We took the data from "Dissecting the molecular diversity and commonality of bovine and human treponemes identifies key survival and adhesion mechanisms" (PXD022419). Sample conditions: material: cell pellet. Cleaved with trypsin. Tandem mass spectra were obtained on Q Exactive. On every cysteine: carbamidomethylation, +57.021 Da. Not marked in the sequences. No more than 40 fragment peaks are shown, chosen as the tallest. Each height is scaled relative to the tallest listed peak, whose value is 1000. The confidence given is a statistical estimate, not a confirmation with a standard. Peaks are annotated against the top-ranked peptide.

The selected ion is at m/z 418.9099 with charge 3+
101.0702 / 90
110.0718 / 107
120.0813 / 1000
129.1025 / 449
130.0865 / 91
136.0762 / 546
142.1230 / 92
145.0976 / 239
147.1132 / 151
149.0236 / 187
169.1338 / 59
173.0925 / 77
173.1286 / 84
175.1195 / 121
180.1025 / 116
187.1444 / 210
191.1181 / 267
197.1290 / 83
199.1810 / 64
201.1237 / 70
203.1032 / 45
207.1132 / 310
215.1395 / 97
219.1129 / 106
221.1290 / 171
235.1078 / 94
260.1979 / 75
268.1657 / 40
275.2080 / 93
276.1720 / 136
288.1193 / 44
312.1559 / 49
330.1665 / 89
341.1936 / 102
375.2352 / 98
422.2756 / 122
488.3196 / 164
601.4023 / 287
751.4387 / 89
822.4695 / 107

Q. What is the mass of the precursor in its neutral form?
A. 1253.708 Da, obtained as 3 × (m/z − 1.00728).

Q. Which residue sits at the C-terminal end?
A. Lysine, written K.

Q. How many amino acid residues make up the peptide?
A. Peptide length = 11 residues.

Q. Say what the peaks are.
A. 147.1132: y1 +K; 275.2080: y2 +K; 422.2756: y3 +F; 751.4387: y6 +DTI; 822.4695: y7 +A; 215.1395: b2 +IT; 129.1025: y1-18; 130.0865: y1-17; 197.1290: b2-18; 268.1657: b3-18; 187.1444: a2; 288.1193: int(ADT); 312.1559: int(DTI-18); 330.1665: int(DTI); 120.0813: imm F

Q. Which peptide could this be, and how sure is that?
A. ITAFADTIFKK (very strong)

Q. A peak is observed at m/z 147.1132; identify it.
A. Assignment for m/z 147.1132: y1, i.e. the last residue (K), charge 1+.